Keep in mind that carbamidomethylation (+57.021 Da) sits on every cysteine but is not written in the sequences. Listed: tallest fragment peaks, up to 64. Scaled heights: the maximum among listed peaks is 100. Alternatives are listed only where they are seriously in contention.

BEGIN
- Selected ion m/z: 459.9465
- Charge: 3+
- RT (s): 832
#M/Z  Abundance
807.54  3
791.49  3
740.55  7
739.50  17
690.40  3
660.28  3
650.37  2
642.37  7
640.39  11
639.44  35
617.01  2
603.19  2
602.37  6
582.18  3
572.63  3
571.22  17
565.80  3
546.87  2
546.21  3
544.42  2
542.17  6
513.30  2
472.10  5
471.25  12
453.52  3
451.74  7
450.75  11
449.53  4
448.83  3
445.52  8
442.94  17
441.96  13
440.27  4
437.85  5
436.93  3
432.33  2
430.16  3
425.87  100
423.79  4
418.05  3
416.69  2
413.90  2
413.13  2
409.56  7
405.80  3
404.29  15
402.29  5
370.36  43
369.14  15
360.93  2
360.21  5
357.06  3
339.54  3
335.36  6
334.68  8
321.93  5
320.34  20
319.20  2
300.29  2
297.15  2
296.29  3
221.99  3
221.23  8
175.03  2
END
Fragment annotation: 175.03 -> y1 +R, 471.25 -> y4 +PAK, 542.17 -> y5 +A, 639.44 -> y6 +P, 320.34 -> y6^2, 807.54 -> y8 +PA, 404.29 -> y8^2, 442.94 -> b5, 571.22 -> b6 +K, 334.68 -> b7^2 +P, 739.50 -> b8 +A, 370.36 -> b8^2, 602.37 -> b13^2, 472.10 -> y4 isotope, 640.39 -> y6 isotope, 740.55 -> b8 isotope
ID: GARSAKPAPAPAKR (prob. 99%)
Modifications: none
Elemental formula: C59H104N22O16
Theoretical neutral mass: 1376.8001 Da
Backbone bonds with an ion: 7 of 13
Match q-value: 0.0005
Observed mass: 1376.818 Da

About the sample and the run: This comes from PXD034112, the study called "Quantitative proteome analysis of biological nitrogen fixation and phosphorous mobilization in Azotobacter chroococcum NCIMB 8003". The protease used was trypsin. Instrument: Orbitrap Fusion (fragmentation by CID). The fragment scans are low resolution (about ±0.5 m/z).